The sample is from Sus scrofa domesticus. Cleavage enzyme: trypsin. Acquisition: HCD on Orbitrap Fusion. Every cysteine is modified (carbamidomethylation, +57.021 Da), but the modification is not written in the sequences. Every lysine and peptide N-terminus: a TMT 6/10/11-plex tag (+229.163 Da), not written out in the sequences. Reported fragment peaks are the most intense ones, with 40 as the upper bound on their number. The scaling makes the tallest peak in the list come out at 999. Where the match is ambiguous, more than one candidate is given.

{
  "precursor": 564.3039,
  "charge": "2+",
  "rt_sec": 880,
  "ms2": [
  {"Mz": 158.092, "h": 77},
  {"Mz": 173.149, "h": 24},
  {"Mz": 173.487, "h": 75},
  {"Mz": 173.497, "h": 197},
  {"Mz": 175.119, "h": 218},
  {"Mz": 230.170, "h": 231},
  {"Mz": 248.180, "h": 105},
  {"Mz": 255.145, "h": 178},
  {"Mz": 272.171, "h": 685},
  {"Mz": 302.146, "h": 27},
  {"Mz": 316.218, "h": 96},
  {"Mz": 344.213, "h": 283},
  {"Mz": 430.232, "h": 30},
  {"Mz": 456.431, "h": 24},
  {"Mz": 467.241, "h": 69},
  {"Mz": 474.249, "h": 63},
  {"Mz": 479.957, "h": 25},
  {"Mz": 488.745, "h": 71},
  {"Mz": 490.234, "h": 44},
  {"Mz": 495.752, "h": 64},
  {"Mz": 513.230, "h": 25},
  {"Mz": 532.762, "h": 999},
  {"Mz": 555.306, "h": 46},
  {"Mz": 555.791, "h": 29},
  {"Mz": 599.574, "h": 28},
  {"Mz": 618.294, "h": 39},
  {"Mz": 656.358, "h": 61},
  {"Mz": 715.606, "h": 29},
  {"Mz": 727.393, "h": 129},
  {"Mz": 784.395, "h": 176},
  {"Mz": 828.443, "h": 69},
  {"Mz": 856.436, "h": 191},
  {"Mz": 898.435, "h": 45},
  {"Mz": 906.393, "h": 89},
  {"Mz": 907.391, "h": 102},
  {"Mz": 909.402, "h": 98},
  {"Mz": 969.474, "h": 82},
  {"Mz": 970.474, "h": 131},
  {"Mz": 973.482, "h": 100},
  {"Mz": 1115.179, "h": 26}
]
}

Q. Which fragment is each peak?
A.
175.12 y1 +R
272.17 y2 +P
784.40 y7
344.21 b1 +N
555.31 b3 +PN
656.36 b4 +T
727.39 b5 +A
856.44 b6 +E
158.09 y1-17
255.15 y2-17
316.22 a1
828.44 a6
555.79 parent-17^2
513.23 int PNTAE
230.17 intact tag

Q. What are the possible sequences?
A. NPNTAEPR
Probability correct: 0.99
Also possible: n/a

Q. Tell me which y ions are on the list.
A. y1, y2 and y7.

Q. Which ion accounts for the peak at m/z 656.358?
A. That peak, m/z 656.358, is b4: the first 4 residues (NPNT), charge 1+.